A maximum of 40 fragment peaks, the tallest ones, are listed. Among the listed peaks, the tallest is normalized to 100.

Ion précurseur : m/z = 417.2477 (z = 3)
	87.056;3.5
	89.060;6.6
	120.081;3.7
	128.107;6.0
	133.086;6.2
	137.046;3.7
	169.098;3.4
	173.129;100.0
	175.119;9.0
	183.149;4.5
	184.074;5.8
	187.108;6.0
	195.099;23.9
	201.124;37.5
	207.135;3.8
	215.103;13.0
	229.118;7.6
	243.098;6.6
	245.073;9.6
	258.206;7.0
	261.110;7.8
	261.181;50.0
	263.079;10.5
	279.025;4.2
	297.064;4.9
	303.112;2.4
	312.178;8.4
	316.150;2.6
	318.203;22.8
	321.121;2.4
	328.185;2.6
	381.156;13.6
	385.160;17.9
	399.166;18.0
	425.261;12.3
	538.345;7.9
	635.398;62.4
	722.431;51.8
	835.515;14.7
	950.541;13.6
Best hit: SIVDLSPLIHR, probability 0.99
Matched intensity: 62%; Backbone bonds with an ion: 9 of 10; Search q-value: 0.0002; From protein: Cation-independent mannose-6-phosphate receptor (IGF2R, P11717); Species: Homo sapiens; Precursor neutral mass: 1248.721 Da
Peak identities:
| m/z | ion |
|---|---|
| 173.129 | a2 |
| 175.119 | y1 |
| 187.108 | internal VD-28 |
| 201.124 | b2 |
| 215.103 | internal VD |
| 229.118 | internal DL |
| 312.178 | y2 |
| 316.150 | internal DLS |
| 318.203 | y5^2+ |
| 328.185 | internal IVD |
| 425.261 | y3 |
| 538.345 | y4 |
| 635.398 | y5 |
| 722.431 | y6 |
| 835.515 | y7 |
| 950.541 | y8 |

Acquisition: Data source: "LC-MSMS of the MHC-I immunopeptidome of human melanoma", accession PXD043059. Sample source (organism): Homo sapiens. Sample details: extract: MHC class I immunoprecipitated peptides. Which protease was used? None; the peptides were measured undigested. Instrument for these spectra: orbitrap.